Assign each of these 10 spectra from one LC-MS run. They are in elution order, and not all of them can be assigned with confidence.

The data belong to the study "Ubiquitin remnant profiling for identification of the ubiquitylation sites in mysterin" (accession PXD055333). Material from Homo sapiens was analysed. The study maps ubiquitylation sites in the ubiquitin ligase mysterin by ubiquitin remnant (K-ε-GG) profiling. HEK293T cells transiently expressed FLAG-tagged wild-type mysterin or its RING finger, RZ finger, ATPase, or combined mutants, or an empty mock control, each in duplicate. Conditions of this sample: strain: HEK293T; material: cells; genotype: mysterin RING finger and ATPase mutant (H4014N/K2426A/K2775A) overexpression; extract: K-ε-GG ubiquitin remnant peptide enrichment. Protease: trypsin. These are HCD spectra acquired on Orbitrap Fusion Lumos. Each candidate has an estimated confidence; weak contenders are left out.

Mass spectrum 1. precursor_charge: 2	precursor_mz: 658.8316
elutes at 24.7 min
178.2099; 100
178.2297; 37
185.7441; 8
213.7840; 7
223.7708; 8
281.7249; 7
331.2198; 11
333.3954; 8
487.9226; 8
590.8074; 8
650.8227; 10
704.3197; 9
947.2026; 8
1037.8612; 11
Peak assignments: 331.22 is y2 | 704.32 is y5
Putative peptide: K(gg)LQEEEDRR (probable, 90%)

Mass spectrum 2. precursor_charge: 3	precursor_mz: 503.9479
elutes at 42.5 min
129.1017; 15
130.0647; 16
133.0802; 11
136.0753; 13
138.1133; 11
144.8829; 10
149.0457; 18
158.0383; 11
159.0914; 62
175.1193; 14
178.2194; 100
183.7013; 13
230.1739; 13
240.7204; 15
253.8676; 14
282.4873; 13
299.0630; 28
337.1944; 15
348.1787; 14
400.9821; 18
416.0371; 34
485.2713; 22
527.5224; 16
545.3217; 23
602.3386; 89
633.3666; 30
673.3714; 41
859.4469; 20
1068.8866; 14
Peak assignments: 175.12 is y1 | 545.32 is y3 | 602.34 is y4 | 673.37 is y5 | 337.19 is y5++ | 859.45 is y6 | 633.37 is b6-H2O | 159.09 is imm W
Putative peptide: IIHTSVWAGQK(gg)R (probable, 90%)

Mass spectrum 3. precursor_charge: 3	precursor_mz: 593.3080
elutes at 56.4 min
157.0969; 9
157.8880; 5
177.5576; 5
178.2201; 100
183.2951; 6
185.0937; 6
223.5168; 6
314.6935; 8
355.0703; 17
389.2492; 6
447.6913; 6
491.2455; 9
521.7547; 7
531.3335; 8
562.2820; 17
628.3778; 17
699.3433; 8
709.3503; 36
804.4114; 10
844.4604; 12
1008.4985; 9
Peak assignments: 531.33 is y5 | 628.38 is y6 | 314.69 is y6++ | 844.46 is y8
Putative peptide: EFK(gg)SQSIDTPGVISR (uncertain, 60%)

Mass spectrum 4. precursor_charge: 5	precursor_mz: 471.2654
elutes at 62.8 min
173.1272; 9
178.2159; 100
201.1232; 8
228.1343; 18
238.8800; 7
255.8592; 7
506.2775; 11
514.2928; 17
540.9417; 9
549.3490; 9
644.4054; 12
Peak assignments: 514.29 is y5 | 506.28 is b5
Putative peptide: ASHPIVQK(gg)LIC(cam)QHIVPGNVK (uncertain, 60%)

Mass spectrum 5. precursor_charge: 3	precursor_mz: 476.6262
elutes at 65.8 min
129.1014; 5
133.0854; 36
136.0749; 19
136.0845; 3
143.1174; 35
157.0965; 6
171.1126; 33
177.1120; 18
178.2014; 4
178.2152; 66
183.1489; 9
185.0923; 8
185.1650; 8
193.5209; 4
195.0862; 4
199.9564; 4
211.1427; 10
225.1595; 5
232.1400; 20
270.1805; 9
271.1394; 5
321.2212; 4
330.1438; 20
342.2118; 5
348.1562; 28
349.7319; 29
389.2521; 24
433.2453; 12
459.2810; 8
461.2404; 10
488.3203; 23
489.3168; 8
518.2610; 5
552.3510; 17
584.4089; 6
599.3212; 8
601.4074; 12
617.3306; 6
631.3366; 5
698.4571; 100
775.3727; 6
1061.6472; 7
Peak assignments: 389.25 is y2 | 488.32 is y3 | 601.41 is y4 | 698.46 is y5 | 349.73 is y5++ | 1061.65 is y8 | 171.11 is b2 | 270.18 is b3 | 617.33 is b6 | 129.10 is y1-H2O | 599.32 is b6-H2O | 143.12 is a2 | 157.10 is int. PS-CO | 183.15 is int. IP-CO | 185.09 is int. PS | 211.14 is int. IP | 330.14 is int. PSY-H2O | 342.21 is int. VK(gg) | 348.16 is int. PSY | 461.24 is int. PSYI | 552.35 is int. PLVK(gg) | 136.07 is imm Y
Putative peptide: AVVPSYIPLVK(gg)K (probable, 95%); alternatively AVVPSYIPLVKK(gg) (outside chance, 5%)
Localization is not certain.

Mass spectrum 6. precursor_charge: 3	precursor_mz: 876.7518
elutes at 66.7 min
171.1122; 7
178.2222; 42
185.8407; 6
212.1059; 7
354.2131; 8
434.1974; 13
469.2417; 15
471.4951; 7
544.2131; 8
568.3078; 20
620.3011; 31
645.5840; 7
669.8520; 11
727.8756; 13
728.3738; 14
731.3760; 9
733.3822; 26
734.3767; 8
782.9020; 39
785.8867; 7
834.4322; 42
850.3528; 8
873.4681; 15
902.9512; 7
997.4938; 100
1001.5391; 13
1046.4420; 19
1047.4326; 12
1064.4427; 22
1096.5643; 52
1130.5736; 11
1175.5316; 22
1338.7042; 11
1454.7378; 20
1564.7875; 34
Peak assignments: 434.20 is y4 | 620.30 is y6 | 733.38 is y7 | 834.43 is y8 | 997.49 is y9 | 1096.56 is y10 | 1338.70 is y11 | 669.85 is y11++ | 734.38 is y12++ | 1564.79 is y13 | 782.90 is y13++ | 544.21 is b5 | 1064.44 is b10 | 1046.44 is b10-H2O | 1047.43 is b10-NH3 | 171.11 is a2 | 469.24 is int. PEK(gg) | 568.31 is int. PEK(gg)V | 731.38 is int. PEK(gg)VY
Putative peptide: TPC(cam)NAGTFSQPEK(gg)VYTLSVSGDR (probable, 90%)

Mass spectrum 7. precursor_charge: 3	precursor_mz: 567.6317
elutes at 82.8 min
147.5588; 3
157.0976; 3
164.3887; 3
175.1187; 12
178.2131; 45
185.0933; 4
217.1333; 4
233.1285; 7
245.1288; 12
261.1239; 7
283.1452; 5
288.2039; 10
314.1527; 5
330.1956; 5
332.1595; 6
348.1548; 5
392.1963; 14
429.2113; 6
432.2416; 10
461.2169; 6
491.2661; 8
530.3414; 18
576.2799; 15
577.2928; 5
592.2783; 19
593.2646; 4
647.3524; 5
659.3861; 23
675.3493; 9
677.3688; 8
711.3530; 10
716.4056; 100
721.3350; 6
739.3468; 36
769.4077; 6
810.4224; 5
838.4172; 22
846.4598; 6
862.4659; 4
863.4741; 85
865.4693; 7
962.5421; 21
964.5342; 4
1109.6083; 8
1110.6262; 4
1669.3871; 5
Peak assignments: 175.12 is y1 | 288.20 is y2 | 530.34 is y3 | 659.39 is y4 | 330.20 is y4++ | 716.41 is y5 | 863.47 is y6 | 432.24 is y6++ | 962.54 is y7 | 1109.61 is y8 | 677.37 is y10++ | 769.41 is y12++ | 261.12 is b2 | 348.15 is b3 | 592.28 is b5 | 739.35 is b6 | 838.42 is b7 | 721.34 is b6-H2O | 233.13 is a2 | 711.35 is a6 | 810.42 is a7 | 157.10 is int. PS-CO | 185.09 is int. PS | 217.13 is int. PF-CO | 245.13 is int. PF | 314.15 is int. SPF-H2O | 332.16 is int. SPF | 392.20 is int. PFF | 429.21 is int. GEK(gg) | 491.27 is int. PFFV | 576.28 is int. FGEK(gg) | 675.35 is int. PSPFFV
Putative peptide: YPSPFFVFGEK(gg)IR (secure, 99%)

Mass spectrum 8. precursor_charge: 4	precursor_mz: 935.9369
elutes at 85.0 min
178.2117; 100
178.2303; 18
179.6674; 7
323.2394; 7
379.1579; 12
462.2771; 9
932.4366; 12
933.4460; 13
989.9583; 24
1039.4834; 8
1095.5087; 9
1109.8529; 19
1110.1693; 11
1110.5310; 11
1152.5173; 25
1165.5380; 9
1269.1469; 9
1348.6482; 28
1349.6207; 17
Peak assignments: 932.44 is y8 | 1095.51 is y9 | 1152.52 is y10 | 1348.65 is y12 | 989.96 is b16++ | 933.45 is y8 13C
Putative peptide: EPTSPPFRPC(cam)PEPDEK(gg)LWDPVGYYYSDGSLK (uncertain, 60%)

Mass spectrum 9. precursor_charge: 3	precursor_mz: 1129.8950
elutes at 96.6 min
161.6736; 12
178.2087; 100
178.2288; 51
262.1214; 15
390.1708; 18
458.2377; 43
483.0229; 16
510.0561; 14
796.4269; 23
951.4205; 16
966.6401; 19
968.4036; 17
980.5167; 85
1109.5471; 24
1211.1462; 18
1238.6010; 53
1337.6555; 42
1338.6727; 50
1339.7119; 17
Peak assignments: 458.24 is y4 | 796.43 is y7 | 980.52 is y9 | 1109.55 is y10 | 1238.60 is y11 | 1337.66 is y12 | 968.40 is b8
Putative peptide: FPYESWGTPFQQLK(gg)QVVEEPSPQLPADR (probable, 90%)

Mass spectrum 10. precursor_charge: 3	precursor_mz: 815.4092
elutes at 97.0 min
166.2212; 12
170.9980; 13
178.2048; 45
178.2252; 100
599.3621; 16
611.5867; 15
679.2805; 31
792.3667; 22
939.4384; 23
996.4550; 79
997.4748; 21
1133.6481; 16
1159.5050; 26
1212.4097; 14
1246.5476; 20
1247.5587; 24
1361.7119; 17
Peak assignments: 679.28 is y5 | 792.37 is y6 | 939.44 is y7 | 996.46 is y8 | 1159.51 is y9 | 1246.55 is y10 | 1247.56 is y10 13C
Putative peptide: ETGVIEK(gg)LLTSYGFIQC(cam)SER (probable, 90%)